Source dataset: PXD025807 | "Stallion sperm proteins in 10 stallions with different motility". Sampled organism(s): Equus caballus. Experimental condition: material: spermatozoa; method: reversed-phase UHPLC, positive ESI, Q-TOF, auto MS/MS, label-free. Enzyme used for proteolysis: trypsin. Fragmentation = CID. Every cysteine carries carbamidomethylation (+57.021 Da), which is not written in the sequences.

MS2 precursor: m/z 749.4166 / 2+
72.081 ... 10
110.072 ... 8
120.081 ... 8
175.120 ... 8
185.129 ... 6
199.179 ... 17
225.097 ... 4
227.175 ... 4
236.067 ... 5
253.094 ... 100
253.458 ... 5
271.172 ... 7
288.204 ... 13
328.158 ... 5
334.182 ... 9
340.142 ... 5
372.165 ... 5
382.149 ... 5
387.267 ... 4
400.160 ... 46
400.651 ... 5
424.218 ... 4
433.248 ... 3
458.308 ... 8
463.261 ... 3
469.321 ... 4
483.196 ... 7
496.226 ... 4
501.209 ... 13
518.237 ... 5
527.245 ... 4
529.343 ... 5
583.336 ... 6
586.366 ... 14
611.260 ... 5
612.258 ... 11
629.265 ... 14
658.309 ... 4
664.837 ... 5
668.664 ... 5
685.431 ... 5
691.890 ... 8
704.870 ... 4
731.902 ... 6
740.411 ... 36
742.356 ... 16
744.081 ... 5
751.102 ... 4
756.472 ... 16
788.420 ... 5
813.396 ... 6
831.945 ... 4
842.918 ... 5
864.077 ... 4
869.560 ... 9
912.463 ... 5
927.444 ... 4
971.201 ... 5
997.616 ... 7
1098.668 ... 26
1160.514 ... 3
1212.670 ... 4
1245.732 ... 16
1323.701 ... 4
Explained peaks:
72.081 → imm. V
110.072 → imm. H
120.081 → imm. F
175.120 → y1
185.129 → internal-LA
225.097 → a2
253.094 → b2
271.172 → y2-NH3
288.204 → y2
372.165 → a3
382.149 → b3-H2O
387.267 → y3
400.160 → b3
458.308 → y4
483.196 → b4-H2O
501.209 → b4
586.366 → y5
611.260 → b5-H2O
629.265 → b5
685.431 → y6
691.890 → y12 2+
740.411 → p-H2O 2+
742.356 → b6
756.472 → y7
813.396 → b7
869.560 → y8
912.463 → b8
997.616 → y9
1098.668 → y10
1245.732 → y11
1323.701 → b12
Interpretation: DHFTQLAVQAVLR
ID confidence: 0.99
PTMs: none
Elemental formula: C67H108N20O19
Calculated mass: 1496.8100 Da
Precursor mass error: +5.8 ppm
Precursor neutral mass: 1496.819 Da
Order not fixed by the main ion series: none